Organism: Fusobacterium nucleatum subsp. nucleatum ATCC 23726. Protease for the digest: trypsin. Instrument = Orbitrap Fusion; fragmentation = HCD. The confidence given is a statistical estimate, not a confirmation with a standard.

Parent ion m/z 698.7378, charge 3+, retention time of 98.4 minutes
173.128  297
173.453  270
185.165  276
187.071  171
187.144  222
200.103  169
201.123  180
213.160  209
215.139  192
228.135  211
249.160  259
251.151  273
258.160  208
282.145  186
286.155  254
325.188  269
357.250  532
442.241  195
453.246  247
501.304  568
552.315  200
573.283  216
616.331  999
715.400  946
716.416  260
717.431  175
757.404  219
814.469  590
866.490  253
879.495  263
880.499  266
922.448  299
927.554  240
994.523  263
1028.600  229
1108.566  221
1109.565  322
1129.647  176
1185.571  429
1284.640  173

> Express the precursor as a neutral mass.
The calculation (m/z − 1.00728) × 3 returns 2093.192 Da.

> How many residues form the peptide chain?
19 residues in total.

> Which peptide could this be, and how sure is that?
VWKPNLQVTTLVVN(+0.98)GSPIK, 99%

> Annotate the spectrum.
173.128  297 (internal-VT-CO)
173.453  270 (unknown)
185.165  276 (internal-LV-CO)
187.071  171 (unknown)
187.144  222 (internal-TL-CO)
200.103  169 (unknown)
201.123  180 (internal-VT)
213.160  209 (internal-LV)
215.139  192 (internal-TL)
228.135  211 (internal-NL)
249.160  259 (unknown)
251.151  273 (unknown)
258.160  208 (a2)
282.145  186 (unknown)
286.155  254 (b2)
325.188  269 (internal-PNL)
357.250  532 (y3)
442.241  195 (unknown)
453.246  247 (internal-PNLQ)
501.304  568 (y5)
552.315  200 (internal-PNLQV)
573.283  216 (unknown)
616.331  999 (y6)
715.400  946 (y7)
716.416  260 (unknown)
717.431  175 (unknown)
757.404  219 (unknown)
814.469  590 (y8)
866.490  253 (b7)
879.495  263 (unknown)
880.499  266 (unknown)
922.448  299 (unknown)
927.554  240 (y9)
994.523  263 (unknown)
1028.600  229 (y10)
1108.566  221 (unknown)
1109.565  322 (unknown)
1129.647  176 (y11)
1185.571  429 (unknown)
1284.640  173 (unknown)

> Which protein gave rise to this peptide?
Large ribosomal subunit protein bL28 (rpmB, Q8RDR9), residues 27 to 45.

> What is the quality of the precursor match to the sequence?
m/z (calc) = 698.7368; error = +1.5 ppm.